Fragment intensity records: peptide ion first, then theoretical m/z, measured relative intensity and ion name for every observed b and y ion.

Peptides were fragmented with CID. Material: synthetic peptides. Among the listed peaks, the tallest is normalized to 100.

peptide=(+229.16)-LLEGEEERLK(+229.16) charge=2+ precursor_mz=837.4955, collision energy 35
343.2543 45 b1
376.2757 55 y1
452.2767 8 y5^2
456.3383 39 b2
489.3598 21 y2
516.7980 1 y6^2
545.3087 61 y7^2
585.3809 78 b3
593.3193 30 b8^2
609.8300 6 y8^2
642.4024 12 b4
645.4609 50 y3
649.8613 6 b9^2
666.3721 12 y9^2
771.4450 37 b5
774.5035 100 y4
900.4876 39 b6
903.5461 29 y5
1029.5302 27 b7
1032.5887 7 y6
1089.6101 47 y7
1185.6312 12 b8
1218.6527 17 y8
1298.7153 9 b9
1331.7368 20 y9

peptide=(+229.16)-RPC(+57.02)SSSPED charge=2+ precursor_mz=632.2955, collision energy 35
263.0874 1 y2
360.1401 20 y3
365.6970 1 b4^2
386.2713 10 b1
409.2130 2 b5^2
447.1722 4 y4
452.7290 13 b6^2
483.3241 2 b2
501.2554 8 b7^2
534.2042 2 y5
565.7767 100 b8^2
730.3868 2 b4
817.4188 2 b5
878.3196 8 y8
904.4508 15 b6

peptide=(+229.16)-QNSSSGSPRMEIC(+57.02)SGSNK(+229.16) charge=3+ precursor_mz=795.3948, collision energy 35
358.2288 15 b1
376.2757 9 y1
472.2717 9 b2
490.3187 9 y2
497.7631 8 y7^2
559.3038 9 b3
565.7912 23 b9^2
577.3507 11 y3
627.8046 2 y9^2
631.3115 4 b10^2
634.3721 23 y4
646.3358 9 b4
695.8328 43 b11^2
705.8552 6 y10^2
721.4042 28 y5
733.3678 11 b5
752.3748 9 b12^2
754.3816 23 y11^2
826.4083 11 y13^2
832.3901 9 b13^2
869.9243 17 y14^2
875.9061 8 b14^2
877.4213 42 b7
881.4348 38 y6
904.4169 8 b15^2
913.4403 25 y15^2
947.9329 13 b16^2
956.9564 40 y16^2
974.4741 2 b8
994.5189 30 y7
1004.9543 49 b17^2
1013.9778 100 y17^2
1123.5615 8 y8
1254.6019 9 y9

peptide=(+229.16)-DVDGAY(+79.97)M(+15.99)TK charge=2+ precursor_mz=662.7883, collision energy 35
248.1605 12 y2
345.1971 15 b1
395.1959 4 y3
441.1592 2 y7^2
444.2656 9 b2
490.6934 7 y8^2
559.2925 100 b3
616.3140 14 b4
638.2255 15 y4
687.3511 16 b5
709.2626 2 y5
766.2841 66 y6
881.3110 6 y7
930.3807 17 b6
980.3795 7 y8
1077.4161 13 b7
1178.4639 6 b8

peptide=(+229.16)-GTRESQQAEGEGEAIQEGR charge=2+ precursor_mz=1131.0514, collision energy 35
361.1830 3 y3
388.2393 1 b2
489.2416 4 y4
544.3405 7 b3
602.3256 1 y5
608.8096 4 b9^2
673.3628 61 y6
701.8416 7 b11^2
730.3524 1 b12^2
751.3475 1 y14^2
760.4151 4 b5
794.8737 8 b13^2
802.4053 4 y7
830.3922 9 b14^2
859.4268 67 y8
886.9343 9 b15^2
888.4736 8 b6
937.4354 12 y17^2
950.9636 13 b16^2
987.9592 4 y18^2
988.4694 9 y9
1015.4849 24 b17^2
1016.5322 16 b7
1043.9956 17 b18^2
1045.4908 100 y10
1087.5693 28 b8
1174.5334 9 y11
1216.6119 85 b9
1245.5706 12 y12
1273.6334 7 b10
1373.6292 5 y13
1402.6760 67 b11
1459.6975 5 b12
1501.6877 3 y14
1588.7197 65 y15
1659.7772 4 b14
1717.7623 11 y16
1772.8612 8 b15
1900.9198 4 b16

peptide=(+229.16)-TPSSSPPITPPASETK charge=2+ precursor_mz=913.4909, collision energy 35
331.2179 11 b1
377.2031 3 y3
464.2351 5 y4
515.3027 3 b3
602.3347 13 b4
632.3250 8 y6
689.3668 37 b5
729.3777 100 y7
748.3856 3 y15^2
786.4195 3 b6
830.4254 24 y8
883.4723 11 b7
996.5563 26 b8
1040.5623 5 y10
1097.6040 76 b9
1137.6150 26 y11
1224.6471 5 y12
1362.7467 3 b12
1495.7639 16 y15
1578.8213 5 b14

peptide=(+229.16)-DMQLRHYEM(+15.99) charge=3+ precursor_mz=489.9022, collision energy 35
166.0532 7 y1
295.0958 2 y2
345.1971 6 b1
432.7053 1 y6^2
437.2443 8 b5^2
458.1591 7 y3
476.2376 2 b2
505.7738 17 b6^2
562.2548 9 y8^2
587.3055 28 b7^2
595.2181 2 y4
604.2962 2 b3
651.8267 100 b8^2
751.3192 1 y5

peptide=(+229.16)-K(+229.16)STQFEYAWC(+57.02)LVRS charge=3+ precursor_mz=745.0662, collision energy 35
262.1510 2 y2
294.2177 3 b1^2
337.7337 4 b2^2
361.2194 3 y3
388.2575 10 b3^2
452.2868 29 b4^2
474.3035 9 y4
525.8210 18 b5^2
527.7606 2 y8^2
587.4281 15 b1
590.3423 100 b6^2
592.2819 3 y9^2
634.3341 20 y5
665.8161 2 y10^2
671.8740 74 b7^2
674.4601 5 b2
707.3926 77 b8^2
729.8453 10 y11^2
775.5078 3 b3
800.4322 16 b9^2
820.4134 36 y6
880.4475 26 b10^2
891.4506 41 y7
903.5664 6 b4
936.9896 15 b11^2
986.5238 9 b12^2
1050.6348 2 b5
1054.5139 31 y8
1179.6774 4 b6
1183.5564 12 y9
1330.6249 15 y10
1342.7407 2 b7
1413.7778 4 b8
1458.6835 3 y11
1559.7311 1 y12
1646.7632 3 y13

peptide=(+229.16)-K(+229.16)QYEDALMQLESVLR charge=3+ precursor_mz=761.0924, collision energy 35
288.2030 1 y2
294.2177 1 b1^2
358.7187 5 y6^2
439.7787 5 b3^2
474.3035 15 y4
504.2999 15 b4^2
561.8134 100 b5^2
587.4281 3 b1
597.3320 41 b6^2
603.3461 12 y5
653.8740 45 b7^2
715.4867 2 b2
716.4301 16 y6
719.3942 24 b8^2
783.4235 33 b9^2
783.8953 15 y13^2
839.9656 18 b10^2
844.4887 19 y7
878.5500 1 b3
904.4869 14 b11^2
948.0029 8 b12^2
975.5292 28 y8
997.5371 2 b13^2
1007.5926 2 b4
1054.0791 9 b14^2
1088.6133 10 y9
1122.6195 3 b5
1159.6504 34 y10
1193.6566 3 b6
1274.6772 5 y11
1306.7407 4 b7
1403.7198 3 y12
1437.7812 2 b8
1566.7832 2 y13